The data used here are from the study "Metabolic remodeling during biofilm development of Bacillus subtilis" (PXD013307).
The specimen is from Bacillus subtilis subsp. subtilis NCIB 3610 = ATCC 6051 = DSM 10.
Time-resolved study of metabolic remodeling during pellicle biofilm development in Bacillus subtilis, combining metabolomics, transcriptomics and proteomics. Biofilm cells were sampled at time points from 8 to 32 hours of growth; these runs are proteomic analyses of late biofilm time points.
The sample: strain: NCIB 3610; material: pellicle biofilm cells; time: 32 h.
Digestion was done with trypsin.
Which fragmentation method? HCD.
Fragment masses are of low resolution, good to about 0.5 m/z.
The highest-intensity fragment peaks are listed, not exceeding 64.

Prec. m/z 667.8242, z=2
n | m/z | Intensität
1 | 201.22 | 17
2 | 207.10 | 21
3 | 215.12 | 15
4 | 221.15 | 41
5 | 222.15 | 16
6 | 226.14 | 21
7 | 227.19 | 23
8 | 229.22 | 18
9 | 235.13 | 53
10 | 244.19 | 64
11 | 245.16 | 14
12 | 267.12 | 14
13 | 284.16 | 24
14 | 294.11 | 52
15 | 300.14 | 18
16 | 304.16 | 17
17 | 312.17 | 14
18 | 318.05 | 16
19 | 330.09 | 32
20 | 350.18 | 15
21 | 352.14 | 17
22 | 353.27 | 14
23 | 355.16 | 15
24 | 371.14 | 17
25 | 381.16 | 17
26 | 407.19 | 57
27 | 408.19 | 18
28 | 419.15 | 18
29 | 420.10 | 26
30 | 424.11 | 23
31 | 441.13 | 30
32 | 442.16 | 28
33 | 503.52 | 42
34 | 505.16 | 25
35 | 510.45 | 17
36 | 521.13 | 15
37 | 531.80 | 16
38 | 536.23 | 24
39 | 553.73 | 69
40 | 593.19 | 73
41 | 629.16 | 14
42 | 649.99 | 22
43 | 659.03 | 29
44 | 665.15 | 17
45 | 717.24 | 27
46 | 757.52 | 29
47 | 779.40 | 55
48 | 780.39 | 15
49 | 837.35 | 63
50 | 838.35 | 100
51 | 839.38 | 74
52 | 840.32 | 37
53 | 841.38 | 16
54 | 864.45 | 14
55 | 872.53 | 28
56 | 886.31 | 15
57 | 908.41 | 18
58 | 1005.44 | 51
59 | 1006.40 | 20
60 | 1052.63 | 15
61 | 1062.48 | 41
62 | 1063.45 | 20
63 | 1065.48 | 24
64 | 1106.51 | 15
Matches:
* TGNGPEWGELFK (very strong, 99%)
Modifications: none
Error: +2.7 ppm
Share of listed intensity explained: 32%
Cleavages seen: 8 of 11
From protein: Polyketide synthase PksR (pksR, O31784)
Residues: 1266-1277
Precursor neutral mass: 1333.634 Da
Marked peaks: 294.11 = y2 | 312.17 = b4-H2O | 330.09 = b4 | 407.19 = y3 | 408.19 = y3+i | 503.52 = y8^2 | 531.80 = y9^2 | 536.23 = y4 | 593.19 = y5 | 659.03 = prec-H2O^2 | 779.40 = y6 | 780.39 = y6+i | 908.41 = y7 | 1005.44 = y8 | 1006.40 = y8+i | 1062.48 = y9 | 1063.45 = y9+i